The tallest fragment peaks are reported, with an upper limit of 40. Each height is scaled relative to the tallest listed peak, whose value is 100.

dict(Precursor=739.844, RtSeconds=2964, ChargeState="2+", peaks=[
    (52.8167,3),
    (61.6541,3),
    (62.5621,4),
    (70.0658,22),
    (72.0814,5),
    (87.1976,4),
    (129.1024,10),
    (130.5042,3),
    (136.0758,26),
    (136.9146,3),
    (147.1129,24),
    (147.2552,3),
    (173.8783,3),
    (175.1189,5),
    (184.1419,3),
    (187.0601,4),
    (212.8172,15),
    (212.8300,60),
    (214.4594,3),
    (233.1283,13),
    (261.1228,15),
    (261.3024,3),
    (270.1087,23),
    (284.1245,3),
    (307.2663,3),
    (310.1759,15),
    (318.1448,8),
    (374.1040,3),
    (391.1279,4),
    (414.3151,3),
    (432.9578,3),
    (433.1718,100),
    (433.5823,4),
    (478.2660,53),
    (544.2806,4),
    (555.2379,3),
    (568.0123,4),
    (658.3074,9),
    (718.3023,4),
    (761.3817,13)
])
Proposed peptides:
1. YPGDPSTPGEPAYK - high
Modified residues: none | Monoisotopic mass: 1477.6725 Da | Cleavages seen: 8 of 13 | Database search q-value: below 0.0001 | From protein: Membrane protein (CNAG_00309, J9VEK1) | Protein positions: 370-383 | Species: Cryptococcus neoformans | Observed mass: 1477.673 Da | Stretches of unproven order: P5-T7, P8-E10, P11-A12
Peak assignments: {"imm(P)": 70.0658, "y(1)-H2O": 129.1024, "imm(Y)": 136.0758, "y(1)": 147.1129, "a(2)": 233.1283, "b(2)": 261.1228, "int(PGD)": 270.1087, "int(PGE)": 284.1245, "y(2)": 310.1759, "b(3)": 318.1448, "b(4)": 433.1718, "y(4)": 478.2660, "int(PGDPST)": 555.2379, "y(13)++": 658.3074, "b(7)": 718.3023, "y(7)": 761.3817}

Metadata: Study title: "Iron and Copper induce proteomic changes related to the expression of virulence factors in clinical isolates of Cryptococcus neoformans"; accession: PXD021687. Source species: Cryptococcus neoformans VNI. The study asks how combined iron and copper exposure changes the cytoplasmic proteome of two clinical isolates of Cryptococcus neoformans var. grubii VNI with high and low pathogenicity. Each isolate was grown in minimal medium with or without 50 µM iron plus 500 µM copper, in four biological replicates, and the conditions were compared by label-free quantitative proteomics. Experimental condition: strain: clinical isolate 2807 (VNI); material: cytoplasmic protein extract of yeast cells; medium: minimal medium. Digest: trypsin. Instrument = Q Exactive HF.